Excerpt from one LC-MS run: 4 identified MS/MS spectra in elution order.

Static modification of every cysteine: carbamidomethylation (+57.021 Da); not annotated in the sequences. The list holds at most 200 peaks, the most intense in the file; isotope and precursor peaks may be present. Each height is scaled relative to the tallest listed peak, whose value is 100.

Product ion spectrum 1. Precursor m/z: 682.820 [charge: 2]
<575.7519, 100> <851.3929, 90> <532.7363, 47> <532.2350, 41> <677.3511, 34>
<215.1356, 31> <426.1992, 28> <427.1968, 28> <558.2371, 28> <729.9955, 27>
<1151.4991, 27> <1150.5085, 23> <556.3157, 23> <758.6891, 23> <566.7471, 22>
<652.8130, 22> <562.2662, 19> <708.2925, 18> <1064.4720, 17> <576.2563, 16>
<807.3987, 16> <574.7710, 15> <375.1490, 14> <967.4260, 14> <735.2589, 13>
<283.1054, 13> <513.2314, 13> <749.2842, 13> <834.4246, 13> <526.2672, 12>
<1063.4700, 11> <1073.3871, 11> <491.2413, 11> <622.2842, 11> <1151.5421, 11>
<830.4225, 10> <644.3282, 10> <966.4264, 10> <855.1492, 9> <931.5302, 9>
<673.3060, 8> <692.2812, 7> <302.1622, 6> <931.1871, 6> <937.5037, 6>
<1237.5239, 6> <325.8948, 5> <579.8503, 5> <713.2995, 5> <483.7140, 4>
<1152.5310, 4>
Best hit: TLSPDPNDASGYK, 0.90
Formula: C58H89N15O23 | Calculated monoisotopic mass: 1363.6256 Da | Intensity explained: 45% | Protein match: Outer membrane receptor for ferrienterochelin and colicins (SAMN05444388_103236, A0A1M5KW87) | Order taken from the database: T1-L2, P6-K13
Fragment matches:
ion	m/z
b2	215.1356
y8^2	426.1992
y9^2	483.7140
y10^2	532.2350
y10^2+i	532.7363
y11-H2O^2	566.7471
y11^2	575.7519
y11^2+i	576.2563
y6-H2O	622.2842
y8	851.3929
y9	966.4264
y10	1063.4700
y11	1150.5085

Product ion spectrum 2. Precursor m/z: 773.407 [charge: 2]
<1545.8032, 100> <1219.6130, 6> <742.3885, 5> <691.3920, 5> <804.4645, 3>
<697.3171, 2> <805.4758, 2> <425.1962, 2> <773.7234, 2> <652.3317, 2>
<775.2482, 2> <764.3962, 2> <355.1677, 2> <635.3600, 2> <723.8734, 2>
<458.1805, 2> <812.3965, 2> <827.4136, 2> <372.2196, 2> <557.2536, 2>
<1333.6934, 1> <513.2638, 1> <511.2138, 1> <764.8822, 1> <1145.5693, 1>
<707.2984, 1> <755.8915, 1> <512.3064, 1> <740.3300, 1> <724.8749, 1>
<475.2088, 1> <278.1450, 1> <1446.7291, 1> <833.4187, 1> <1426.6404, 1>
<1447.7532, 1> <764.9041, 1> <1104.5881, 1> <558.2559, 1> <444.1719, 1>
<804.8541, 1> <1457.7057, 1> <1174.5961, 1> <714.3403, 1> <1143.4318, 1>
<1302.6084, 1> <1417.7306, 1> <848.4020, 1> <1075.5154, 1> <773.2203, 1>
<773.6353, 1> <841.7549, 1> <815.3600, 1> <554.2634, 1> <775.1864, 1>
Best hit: VNIDDNALYRQPK, 0.99
Formula: C67H108N20O22 | Calculated monoisotopic mass: 1544.7947 Da | Intensity explained: 72% | Protein match: Succinate--CoA ligase [ADP-forming] subunit beta (sucC, A5FHX8) | Order taken from the database: N2-I3, N6-A7, Y9-R10, Q11-K13
Fragment matches:
ion	m/z
y3	372.2196
b4-NH3	425.1962
b5	557.2536
b5+i	558.2559
y5	691.3920
y12^2	723.8734
prec-H2O^2	764.3962
prec-NH3^2	764.8822
prec-H2O^2+i	764.9041
y6	804.4645
y9	1104.5881
b10	1174.5961
y10	1219.6130
y12	1446.7291
prec	1545.8032

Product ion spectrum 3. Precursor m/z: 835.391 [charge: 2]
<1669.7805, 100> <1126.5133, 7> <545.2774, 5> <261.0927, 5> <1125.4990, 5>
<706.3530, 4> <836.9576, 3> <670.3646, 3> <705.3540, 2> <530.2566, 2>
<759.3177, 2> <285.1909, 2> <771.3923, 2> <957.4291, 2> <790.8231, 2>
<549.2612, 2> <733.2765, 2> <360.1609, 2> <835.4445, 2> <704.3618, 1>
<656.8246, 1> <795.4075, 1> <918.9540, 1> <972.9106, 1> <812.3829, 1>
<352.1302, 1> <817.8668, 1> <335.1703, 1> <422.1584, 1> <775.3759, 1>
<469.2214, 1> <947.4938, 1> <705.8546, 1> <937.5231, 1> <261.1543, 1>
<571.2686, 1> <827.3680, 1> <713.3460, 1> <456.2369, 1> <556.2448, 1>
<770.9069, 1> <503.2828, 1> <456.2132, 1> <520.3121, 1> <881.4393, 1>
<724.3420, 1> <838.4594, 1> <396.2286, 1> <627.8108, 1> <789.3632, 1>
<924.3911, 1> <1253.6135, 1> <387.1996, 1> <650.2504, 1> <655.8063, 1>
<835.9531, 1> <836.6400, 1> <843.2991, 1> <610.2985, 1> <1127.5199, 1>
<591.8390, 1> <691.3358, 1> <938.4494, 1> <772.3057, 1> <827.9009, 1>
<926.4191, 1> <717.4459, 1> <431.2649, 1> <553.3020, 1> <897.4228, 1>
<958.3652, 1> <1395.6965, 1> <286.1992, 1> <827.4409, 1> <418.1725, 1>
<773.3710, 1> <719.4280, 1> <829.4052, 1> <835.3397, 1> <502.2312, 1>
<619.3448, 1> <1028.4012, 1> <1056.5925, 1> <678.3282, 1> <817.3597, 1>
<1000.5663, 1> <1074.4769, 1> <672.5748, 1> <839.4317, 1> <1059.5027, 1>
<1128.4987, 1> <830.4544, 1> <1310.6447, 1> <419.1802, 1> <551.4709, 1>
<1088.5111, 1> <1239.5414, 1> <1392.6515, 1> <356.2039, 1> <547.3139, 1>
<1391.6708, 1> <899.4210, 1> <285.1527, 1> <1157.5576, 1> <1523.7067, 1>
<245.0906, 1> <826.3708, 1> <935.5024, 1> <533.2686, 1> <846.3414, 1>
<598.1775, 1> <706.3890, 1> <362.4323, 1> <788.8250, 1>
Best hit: MEVGKPMGYFYGYK, 0.90
Formula: C79H112N16O20S2 | Calculated monoisotopic mass: 1668.7680 Da | Intensity explained: 56% | Protein match: TonB-linked outer membrane protein, SusC/RagA family (SAMN05444388_105177, A0A1M5NZ50) | Order taken from the database: M1-E2, P6-M7, G8-F10, Y11-K14
Fragment matches:
ion	m/z
b2	261.0927
b3	360.1609
y4	530.2566
b5	545.2774
y12^2	705.3540
y12^2+i	705.8546
b7	773.3710
b8-H2O	812.3829
y7	897.4228
y9	1125.4990
y10	1253.6135
y11	1310.6447
y12-NH3	1392.6515
prec	1669.7805

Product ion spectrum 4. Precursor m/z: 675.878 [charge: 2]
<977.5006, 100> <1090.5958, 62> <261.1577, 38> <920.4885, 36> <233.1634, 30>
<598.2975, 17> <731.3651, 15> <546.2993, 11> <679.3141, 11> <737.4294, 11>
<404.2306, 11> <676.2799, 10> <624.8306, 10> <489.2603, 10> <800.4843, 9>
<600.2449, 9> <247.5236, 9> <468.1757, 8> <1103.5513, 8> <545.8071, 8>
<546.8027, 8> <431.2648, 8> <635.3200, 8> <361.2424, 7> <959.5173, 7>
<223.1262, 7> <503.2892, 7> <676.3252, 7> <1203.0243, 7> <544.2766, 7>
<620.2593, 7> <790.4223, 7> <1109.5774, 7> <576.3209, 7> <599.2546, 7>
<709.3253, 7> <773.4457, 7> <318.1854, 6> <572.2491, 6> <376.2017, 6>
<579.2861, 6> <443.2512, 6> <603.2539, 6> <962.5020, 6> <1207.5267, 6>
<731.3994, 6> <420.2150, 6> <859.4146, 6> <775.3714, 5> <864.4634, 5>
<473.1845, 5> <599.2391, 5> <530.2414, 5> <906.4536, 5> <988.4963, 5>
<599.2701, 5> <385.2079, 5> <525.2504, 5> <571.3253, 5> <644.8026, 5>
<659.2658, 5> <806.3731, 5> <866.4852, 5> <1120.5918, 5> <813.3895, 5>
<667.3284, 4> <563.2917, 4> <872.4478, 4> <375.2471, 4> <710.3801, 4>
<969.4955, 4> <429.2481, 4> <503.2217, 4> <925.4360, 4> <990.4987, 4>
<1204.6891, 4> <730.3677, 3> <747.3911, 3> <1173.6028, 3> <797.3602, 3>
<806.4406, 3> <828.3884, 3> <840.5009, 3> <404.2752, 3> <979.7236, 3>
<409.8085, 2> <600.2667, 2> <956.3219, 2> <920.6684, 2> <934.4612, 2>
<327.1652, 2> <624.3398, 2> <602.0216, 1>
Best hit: FILGGGSNMLLTK, 0.90
Formula: C61H103N15O17S | Calculated monoisotopic mass: 1349.7377 Da | Intensity explained: 40% | Protein match: UDP-N-acetylenolpyruvoylglucosamine reductase (murB, A5FNG4) | Order taken from the database: F1-I2, S7-L10, L11-K13
Fragment matches:
ion	m/z
a2	233.1634
b2	261.1577
y3	361.2424
b4	431.2648
y10^2	489.2603
y11^2	545.8071
y7	806.4406
b9-H2O	859.4146
y9	920.4885
y10	977.5006
b10	990.4987
y11	1090.5958

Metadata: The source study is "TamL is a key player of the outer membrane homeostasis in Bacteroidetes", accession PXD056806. The sample was sourced from Flavobacterium johnsoniae. Sample details: medium: CYE medium. The peptides come from proteins digested with trypsin. MS instrument: timsTOF Pro.